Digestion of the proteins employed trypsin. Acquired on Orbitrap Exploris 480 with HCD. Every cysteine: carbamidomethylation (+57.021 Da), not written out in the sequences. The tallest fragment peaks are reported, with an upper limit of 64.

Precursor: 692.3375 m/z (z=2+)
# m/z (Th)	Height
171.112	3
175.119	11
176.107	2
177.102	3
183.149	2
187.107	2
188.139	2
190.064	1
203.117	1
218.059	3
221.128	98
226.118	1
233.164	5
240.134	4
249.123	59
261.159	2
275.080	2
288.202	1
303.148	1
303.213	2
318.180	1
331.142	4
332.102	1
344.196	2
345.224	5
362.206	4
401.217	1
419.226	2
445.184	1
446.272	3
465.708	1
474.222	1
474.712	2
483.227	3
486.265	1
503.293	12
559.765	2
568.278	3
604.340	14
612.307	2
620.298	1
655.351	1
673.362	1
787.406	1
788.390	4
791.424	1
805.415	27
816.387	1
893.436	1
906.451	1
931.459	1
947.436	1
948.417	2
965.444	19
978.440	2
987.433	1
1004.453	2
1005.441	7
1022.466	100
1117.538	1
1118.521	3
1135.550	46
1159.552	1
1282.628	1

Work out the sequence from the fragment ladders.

The neutral mass is 1382.660 Da for the 2+ precursor at m/z 692.3375.

Stepping through the y ions from the C-terminus, beginning from water plus a proton (19.018):
y1 175.119: +156.101 = R
y2 288.202: +113.083 = L/I
y3 345.224: +57.022 = G
y4 446.272: +101.048 = T
y5 503.293: +57.021 = G
y6 604.340: +101.047 = T
y8 805.415: +201.075 = tentatively N + S, order unknown
y9 965.444: +160.029 = C(+57.02)
y10 1022.466: +57.022 = G
y11 1135.550: +113.084 = L/I
y12 1282.628: +147.078 = F
Beyond the last y ion, up to the whole peptide (MH+): 101.04 = T

Take a proton (1.007) as the start and read the b series from the N-terminus:
b2 249.123: +248.116 = tentatively F + T, order unknown
b3 362.206: +113.083 = L/I
b4 419.226: +57.020 = G

Result: TFLGC[gap 201.075]TGTGLR, incomplete where a mass is shown. I and L are not distinguished.

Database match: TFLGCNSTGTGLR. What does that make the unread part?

The gap of 201.075 is NS, calculated 201.075.
Whole peptide: calculated 1382.661 Da, measured 1382.660.

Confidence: 0.99
What each peak is: 171.112 [internal LG] | 175.119 [y1] | 190.064 [internal GC-28] | 218.059 [internal GC] | 221.128 [a2] | 233.164 [internal FL-28] | 249.123 [b2] | 261.159 [internal FL] | 275.080 [internal CN] | 288.202 [y2] | 318.180 [internal FLG] | 331.142 [internal LGC] | 332.102 [internal GCN] | 344.196 [b3-18] | 345.224 [y3] | 362.206 [b3] | 401.217 [b4-18] | 419.226 [b4] | 445.184 [internal LGCN] | 446.272 [y4] | 474.222 [y9-18^2] | 474.712 [y9-17^2] | 483.227 [y9^2] | 486.265 [y5-17] | 503.293 [y5] | 559.765 [y11-17^2] | 568.278 [y11^2] | 604.340 [y6] | 673.362 [y7-18] | 787.406 [y8-18] | 788.390 [y8-17] | 805.415 [y8] | 947.436 [y9-18] | 948.417 [y9-17] | 965.444 [y9] | 1004.453 [y10-18] | 1005.441 [y10-17] | 1022.466 [y10] | 1117.538 [y11-18] | 1118.521 [y11-17] | 1135.550 [y11] | 1282.628 [y12]